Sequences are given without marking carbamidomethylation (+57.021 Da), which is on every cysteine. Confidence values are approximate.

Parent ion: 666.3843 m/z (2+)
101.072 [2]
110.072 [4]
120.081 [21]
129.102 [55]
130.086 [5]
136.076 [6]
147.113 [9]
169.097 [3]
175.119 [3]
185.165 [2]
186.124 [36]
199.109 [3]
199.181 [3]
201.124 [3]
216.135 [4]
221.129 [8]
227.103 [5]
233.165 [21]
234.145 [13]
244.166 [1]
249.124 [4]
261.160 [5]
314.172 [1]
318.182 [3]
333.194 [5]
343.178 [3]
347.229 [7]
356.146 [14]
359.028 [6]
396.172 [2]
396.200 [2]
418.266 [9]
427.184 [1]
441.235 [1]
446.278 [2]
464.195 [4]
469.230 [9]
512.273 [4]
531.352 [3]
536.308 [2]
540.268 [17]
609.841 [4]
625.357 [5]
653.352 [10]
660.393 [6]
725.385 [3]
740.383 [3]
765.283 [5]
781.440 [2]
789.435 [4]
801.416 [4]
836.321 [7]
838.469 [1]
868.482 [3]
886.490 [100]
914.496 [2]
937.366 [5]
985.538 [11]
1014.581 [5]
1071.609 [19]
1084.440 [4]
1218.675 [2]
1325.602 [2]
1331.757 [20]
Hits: {"LFGKPEEIALSK": "very high, 99%"}
Molecular formula: C62H102N14O18 | Calculated monoisotopic mass: 1330.7497 Da | Precursor mass error: +3.3 ppm | Explained intensity: 83% | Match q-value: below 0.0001 | Neutral mass: 1330.754 Da | Order taken from the database: none
Identified fragments: 120.081 -> F immonium | 129.102 -> y1-H2O | 130.086 -> y1-NH3 | 147.113 -> y1 | 186.124 -> GK internal | 199.109 -> PE-CO internal | 201.124 -> LS internal | 216.135 -> y2-H2O | 227.103 -> PE internal | 233.165 -> a2 | 234.145 -> y2 | 261.160 -> b2 | 314.172 -> EIA internal | 318.182 -> b3 | 333.194 -> FGK internal | 347.229 -> y3 | 356.146 -> PEE internal | 418.266 -> y4 | 446.278 -> b4 | 469.230 -> PEEI internal | 531.352 -> y5 | 536.308 -> y10++ | 540.268 -> PEEIA internal | 609.841 -> y11++ | 653.352 -> PEEIAL internal | 660.393 -> y6 | 789.435 -> y7 | 801.416 -> b7 | 868.482 -> y8-H2O | 886.490 -> y8 | 914.496 -> b8 | 985.538 -> b9 | 1014.581 -> y9 | 1071.609 -> y10 | 1218.675 -> y11 | 1331.757 -> p

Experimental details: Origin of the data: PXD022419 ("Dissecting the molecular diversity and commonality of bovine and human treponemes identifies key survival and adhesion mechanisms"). Conditions of this sample: organism: Treponema phagedenis; material: cell pellet. The peptides result from digestion with trypsin. Spectra from Q Exactive.